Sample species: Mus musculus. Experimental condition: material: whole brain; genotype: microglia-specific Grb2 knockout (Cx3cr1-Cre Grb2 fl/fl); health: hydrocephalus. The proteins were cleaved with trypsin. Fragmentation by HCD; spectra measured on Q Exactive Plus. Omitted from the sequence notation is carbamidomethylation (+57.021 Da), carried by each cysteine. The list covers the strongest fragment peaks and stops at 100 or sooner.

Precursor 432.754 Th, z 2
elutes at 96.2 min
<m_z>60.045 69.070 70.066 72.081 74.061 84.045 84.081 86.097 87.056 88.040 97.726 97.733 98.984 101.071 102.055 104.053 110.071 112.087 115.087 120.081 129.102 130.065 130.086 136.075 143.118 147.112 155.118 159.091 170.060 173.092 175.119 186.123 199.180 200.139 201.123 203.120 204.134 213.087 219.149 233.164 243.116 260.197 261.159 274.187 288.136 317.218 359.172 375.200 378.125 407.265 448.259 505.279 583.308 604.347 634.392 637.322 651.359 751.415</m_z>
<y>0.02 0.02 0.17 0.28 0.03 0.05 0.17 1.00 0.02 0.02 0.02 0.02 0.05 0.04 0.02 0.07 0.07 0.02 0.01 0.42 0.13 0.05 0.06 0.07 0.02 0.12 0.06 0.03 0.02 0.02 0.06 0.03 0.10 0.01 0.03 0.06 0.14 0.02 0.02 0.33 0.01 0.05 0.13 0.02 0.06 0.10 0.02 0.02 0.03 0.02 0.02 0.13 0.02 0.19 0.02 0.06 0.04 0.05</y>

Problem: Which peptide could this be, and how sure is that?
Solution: LFVGMLGK
Match confidence: confident
Next best: -

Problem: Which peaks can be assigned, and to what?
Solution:
m/z 86.097: Imm-L/I
m/z 120.081: Imm-F
m/z 233.164: a2
m/z 72.081: Imm-V
m/z 604.347: y6
m/z 84.081: Imm-K-NH3
m/z 204.134: y2
m/z 129.102: y1-H2O
m/z 505.279: y5
m/z 261.159: b2
m/z 147.112: y1
m/z 317.218: y3
m/z 104.053: Imm-M
m/z 288.136: VGM internal
m/z 130.086: y1-NH3
m/z 751.415: y7
m/z 186.123: y2-H2O
m/z 448.259: y4
m/z 359.172: GMLG internal